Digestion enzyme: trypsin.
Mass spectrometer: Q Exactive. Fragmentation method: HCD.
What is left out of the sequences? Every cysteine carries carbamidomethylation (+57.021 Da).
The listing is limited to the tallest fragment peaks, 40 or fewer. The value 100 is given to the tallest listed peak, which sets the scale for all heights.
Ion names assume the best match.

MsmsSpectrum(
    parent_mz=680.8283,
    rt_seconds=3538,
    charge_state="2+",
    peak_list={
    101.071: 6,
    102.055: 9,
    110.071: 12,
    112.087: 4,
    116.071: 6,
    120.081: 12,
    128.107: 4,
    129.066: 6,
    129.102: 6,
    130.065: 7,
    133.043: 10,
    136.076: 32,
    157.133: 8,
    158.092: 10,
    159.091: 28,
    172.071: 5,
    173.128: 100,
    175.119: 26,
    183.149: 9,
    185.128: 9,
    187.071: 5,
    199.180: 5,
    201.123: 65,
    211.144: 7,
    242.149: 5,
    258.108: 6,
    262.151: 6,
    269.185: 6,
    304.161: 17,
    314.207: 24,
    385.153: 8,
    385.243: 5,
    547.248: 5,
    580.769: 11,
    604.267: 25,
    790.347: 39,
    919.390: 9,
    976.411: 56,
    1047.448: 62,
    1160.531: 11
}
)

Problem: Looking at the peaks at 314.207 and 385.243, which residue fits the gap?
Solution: It works out to 71.036, which fits alanine (A) (residue mass 71.037).

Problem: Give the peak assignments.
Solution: {"101.071": "int. AG-CO", "102.055": "Imm-E", "112.087": "Imm-R-NH3", "129.066": "int. AG", "157.133": "int. IA-CO", "158.092": "y1-NH3", "159.091": "Imm-W", "172.071": "int. GN", "173.128": "a2", "175.119": "y1", "185.128": "int. IA", "187.071": "int. GE", "201.123": "b2", "242.149": "int. IAG", "258.108": "int. AGE", "304.161": "y2", "314.207": "b3", "385.243": "b4", "547.248": "y4", "580.769": "y10++", "604.267": "y5", "790.347": "y6", "919.390": "y7", "976.411": "y8", "1047.448": "y9", "1160.531": "y10"}

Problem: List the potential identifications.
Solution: SLIAGEWGNEER
Match confidence: 99%

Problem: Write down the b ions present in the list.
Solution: b2, b3 and b4.

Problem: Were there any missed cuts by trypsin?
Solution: There are none.

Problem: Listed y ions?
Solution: y1, y2, y4, y5, y6, y7, y8, y9 and y10.

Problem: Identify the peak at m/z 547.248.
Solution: The m/z 547.248 peak is y4, meaning the last 4 residues (NEER), charge 1+.